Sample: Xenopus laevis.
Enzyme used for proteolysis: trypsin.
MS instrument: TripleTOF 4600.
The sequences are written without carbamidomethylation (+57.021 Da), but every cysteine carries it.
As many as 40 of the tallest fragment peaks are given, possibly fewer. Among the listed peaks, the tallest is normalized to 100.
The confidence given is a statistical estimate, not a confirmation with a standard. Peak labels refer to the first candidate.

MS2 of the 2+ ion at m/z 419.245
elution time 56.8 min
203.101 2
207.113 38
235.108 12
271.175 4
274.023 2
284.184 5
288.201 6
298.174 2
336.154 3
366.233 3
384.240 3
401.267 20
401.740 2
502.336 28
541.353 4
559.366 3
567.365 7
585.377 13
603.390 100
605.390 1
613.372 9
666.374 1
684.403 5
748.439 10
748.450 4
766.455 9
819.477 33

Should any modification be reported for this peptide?
None to report.

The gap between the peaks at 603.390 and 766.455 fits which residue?
A difference of 163.065 is observed; it matches tyrosine (Y), residue mass 163.063.

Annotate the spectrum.
  288.201 y2 +IR
  502.336 y4 +TL
  603.390 y5 +T
  766.455 y6 +Y
  235.108 b2 +AY
  336.154 b3 +T
  271.175 y2-NH3
  585.377 y5-H2O
  748.439 y6-H2O
  207.113 a2

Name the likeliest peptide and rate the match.
1. AYTTLIR	fairly confident, 95%